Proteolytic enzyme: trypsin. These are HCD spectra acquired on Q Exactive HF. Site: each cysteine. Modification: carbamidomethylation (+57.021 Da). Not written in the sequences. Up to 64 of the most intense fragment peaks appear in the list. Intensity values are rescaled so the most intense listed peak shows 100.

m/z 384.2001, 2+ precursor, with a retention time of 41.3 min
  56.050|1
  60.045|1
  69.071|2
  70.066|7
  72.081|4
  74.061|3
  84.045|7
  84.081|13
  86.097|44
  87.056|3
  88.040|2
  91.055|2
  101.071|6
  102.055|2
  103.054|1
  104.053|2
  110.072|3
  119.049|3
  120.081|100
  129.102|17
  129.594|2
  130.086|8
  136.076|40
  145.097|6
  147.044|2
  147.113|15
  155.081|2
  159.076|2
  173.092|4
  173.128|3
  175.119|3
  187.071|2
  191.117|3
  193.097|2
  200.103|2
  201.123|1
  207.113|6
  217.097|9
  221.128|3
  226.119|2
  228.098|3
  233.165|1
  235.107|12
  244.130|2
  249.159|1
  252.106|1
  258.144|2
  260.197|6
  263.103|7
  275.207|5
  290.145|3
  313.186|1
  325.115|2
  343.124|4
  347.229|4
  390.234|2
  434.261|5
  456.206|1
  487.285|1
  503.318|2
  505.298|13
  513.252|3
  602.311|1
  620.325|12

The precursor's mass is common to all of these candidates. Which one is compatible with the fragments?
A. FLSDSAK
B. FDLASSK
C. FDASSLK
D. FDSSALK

C, i.e. FDASSLK.

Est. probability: 99%
Annotated peaks: [(60.045, "imm(S)"), (84.081, "imm(K-NH3)"), (86.097, "imm(L/I)"), (88.040, "imm(D)"), (120.081, "imm(F)"), (129.102, "y1-H2O"), (130.086, "y1-NH3"), (147.113, "y1"), (159.076, "AS internal"), (173.128, "SL-CO internal"), (187.071, "DA internal"), (201.123, "SL internal"), (235.107, "a2"), (260.197, "y2"), (263.103, "b2"), (347.229, "y3"), (434.261, "y4"), (487.285, "y5-H2O"), (505.298, "y5"), (602.311, "y6-H2O"), (620.325, "y6")]